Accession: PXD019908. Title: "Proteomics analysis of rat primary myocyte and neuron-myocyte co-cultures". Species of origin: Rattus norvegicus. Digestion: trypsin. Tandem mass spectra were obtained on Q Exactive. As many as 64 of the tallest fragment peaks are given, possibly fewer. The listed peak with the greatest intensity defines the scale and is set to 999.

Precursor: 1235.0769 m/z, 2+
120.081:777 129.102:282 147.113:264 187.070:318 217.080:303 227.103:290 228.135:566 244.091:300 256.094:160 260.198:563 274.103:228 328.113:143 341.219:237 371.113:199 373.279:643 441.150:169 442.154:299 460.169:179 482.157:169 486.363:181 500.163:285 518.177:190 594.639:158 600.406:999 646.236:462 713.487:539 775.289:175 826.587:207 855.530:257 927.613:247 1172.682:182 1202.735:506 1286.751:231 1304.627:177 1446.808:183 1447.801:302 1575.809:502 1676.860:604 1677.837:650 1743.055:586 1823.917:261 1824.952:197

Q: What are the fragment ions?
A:
120.081 Imm-F
129.102 y(1)-H2O
147.113 y(1)
187.070 b(2)
217.080 int. ES
228.135 int. IN
244.091 int. DGA
256.094 b(3)-H2O
260.198 y(2)
274.103 b(3)
341.219 int. LIN
373.279 y(3)
486.363 y(4)
500.163 b(5)-H2O
518.177 b(5)
600.406 y(5)
646.236 b(7)
713.487 y(6)
775.289 b(8)-H2O
826.587 y(7)
927.613 y(8)
1286.751 y(11)
1446.808 y(12)
1447.801 y(12) iso1
1575.809 y(13)
1676.860 y(14)
1823.917 y(15)

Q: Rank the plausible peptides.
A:
#1 GESEDGAFTEC[+57.0215]NNMTLINLLLK (confidence 99%)

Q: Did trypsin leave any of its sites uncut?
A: It has none.

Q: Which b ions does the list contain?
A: b2, b3, b5 and b7.

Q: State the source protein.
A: UDP-N-acetylglucosamine--dolichyl-phosphate N-acetylglucosaminephosphotransferase (Dpagt1, Q6P4Z8), residues 350 to 371.